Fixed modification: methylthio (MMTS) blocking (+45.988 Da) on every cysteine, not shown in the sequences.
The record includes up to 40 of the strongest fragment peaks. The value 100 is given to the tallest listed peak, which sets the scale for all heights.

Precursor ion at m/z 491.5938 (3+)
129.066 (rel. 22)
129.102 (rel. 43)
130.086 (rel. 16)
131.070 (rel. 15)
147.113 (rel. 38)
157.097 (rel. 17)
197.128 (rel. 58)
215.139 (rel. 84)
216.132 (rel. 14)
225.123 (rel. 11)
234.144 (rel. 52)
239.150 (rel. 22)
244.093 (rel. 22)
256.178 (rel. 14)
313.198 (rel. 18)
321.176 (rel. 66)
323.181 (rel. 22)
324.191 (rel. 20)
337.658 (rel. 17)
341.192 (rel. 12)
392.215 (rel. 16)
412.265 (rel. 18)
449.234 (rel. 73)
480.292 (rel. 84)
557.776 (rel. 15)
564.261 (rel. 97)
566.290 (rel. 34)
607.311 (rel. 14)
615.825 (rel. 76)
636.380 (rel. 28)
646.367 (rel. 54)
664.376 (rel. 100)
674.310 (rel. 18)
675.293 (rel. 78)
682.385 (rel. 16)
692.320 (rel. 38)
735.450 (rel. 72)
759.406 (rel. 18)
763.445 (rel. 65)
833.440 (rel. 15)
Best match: EIVRPSVQDGASSK (confident, 99%)
Mods: none; Molecular formula: C61H105N19O23; Theoretical neutral mass: 1471.7631 Da; Precursor error: -2.4 ppm; Share of listed intensity explained: 78%; Bonds covered: 10 of 13; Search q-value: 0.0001; Protein: Aminotransferase class V domain-containing protein (AXG93_2396s1050, A0A176VD07); Protein's organism: Marchantia polymorpha; Order taken from the database: E1-I2, R4-S6
Matched peaks: 664.376: b(6)-18, 564.261: y(6), 215.139: a(2), 480.292: b(4)-18, 675.293: y(7)-17, 615.825: y(12)^2+, 449.234: y(5), 321.176: y(3), 763.445: b(7)-18, 234.144: y(2), 129.102: y(1)-18, 147.113: y(1), 692.320: y(7), 566.290: y(11)^2+, 129.066: int(GA), 244.093: int(QD), 323.181: int(RPS-18), 324.191: b(3)-18, 674.310: y(7)-18, 337.658: y(7)-18^2+, 392.215: y(4), 130.086: y(1)-17, 682.385: b(6), 557.776: y(11)-17^2+, 216.132: y(2)-18, 256.178: int(VR), 607.311: y(12)-17^2+, 341.192: int(RPS), 225.123: y(5)^2+

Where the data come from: The sample derives from Marchantia polymorpha. Digestion enzyme: trypsin. The peptide ions were fragmented by HCD; the mass spectrometer was Orbitrap Exploris 480.